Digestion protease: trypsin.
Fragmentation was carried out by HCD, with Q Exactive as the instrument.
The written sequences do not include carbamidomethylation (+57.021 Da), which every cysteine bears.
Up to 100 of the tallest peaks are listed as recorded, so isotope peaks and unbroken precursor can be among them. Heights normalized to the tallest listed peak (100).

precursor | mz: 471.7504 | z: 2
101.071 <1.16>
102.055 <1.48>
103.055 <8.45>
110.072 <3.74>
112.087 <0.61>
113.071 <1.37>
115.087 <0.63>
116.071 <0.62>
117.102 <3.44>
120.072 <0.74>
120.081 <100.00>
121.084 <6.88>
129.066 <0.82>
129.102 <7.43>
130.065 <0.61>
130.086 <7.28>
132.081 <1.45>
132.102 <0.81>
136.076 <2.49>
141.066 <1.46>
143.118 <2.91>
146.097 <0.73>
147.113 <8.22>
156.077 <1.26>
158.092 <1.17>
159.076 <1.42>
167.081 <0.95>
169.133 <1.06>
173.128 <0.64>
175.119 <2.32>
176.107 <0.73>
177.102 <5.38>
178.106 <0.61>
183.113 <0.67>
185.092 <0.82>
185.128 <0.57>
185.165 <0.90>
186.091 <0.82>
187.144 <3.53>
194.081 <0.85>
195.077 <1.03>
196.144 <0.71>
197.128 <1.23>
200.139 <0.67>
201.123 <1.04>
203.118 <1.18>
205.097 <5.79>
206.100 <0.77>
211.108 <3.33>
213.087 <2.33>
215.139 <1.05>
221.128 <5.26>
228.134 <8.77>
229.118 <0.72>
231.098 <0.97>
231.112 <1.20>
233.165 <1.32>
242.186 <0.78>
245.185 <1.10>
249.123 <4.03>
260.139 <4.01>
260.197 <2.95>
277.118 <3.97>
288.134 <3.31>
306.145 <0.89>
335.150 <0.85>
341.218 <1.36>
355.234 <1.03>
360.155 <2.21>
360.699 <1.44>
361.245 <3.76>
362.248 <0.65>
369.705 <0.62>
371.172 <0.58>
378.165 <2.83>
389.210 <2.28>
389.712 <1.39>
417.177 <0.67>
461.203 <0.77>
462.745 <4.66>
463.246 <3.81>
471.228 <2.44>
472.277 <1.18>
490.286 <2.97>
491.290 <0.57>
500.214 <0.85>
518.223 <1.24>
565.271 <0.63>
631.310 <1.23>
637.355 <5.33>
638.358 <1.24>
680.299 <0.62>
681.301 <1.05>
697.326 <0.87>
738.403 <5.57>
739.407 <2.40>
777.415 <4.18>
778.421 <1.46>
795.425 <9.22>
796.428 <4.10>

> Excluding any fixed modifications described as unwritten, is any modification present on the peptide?
Negative.

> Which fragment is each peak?
immonium E (102.055) | immonium F (120.081) | immonium F M+1 (121.084) | y1-H2O (129.102) | y1-NH3 (130.086) | GT-H2O internal (141.066) | y1 (147.113) | GT internal (159.076) | a2 (177.102) | a2 M+1 (178.106) | TL-CO internal (187.144) | TL-H2O internal (197.128) | b2 (205.097) | b2 M+1 (206.100) | ET-H2O internal (213.087) | TL internal (215.139) | TF-CO internal (221.128) | ET internal (231.098) | TF-H2O internal (231.112) | y2-H2O (242.186) | TF internal (249.123) | y2 (260.197) | FE internal (277.118) | b3-H2O (288.134) | b3 (306.145) | TFE-H2O internal (360.155) | y6-H2O(2+) (360.699) | y3 (361.245) | y3 M+1 (362.248) | y6(2+) (369.705) | TFE internal (378.165) | y7-H2O(2+) (389.210) | y7-H2O(2+) M+1 (389.712) | p-H2O(2+) (462.745) | p-H2O(2+) M+1 (463.246) | y4-H2O (472.277) | y4 (490.286) | y4 M+1 (491.290) | y5 (637.355) | y5 M+1 (638.358) | y6 (738.403) | y6 M+1 (739.407) | y7-H2O (777.415) | y7-H2O M+1 (778.421) | y7 (795.425) | y7 M+1 (796.428)

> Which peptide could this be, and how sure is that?
  FGTFETLK - 99%

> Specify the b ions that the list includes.
b2 and b3.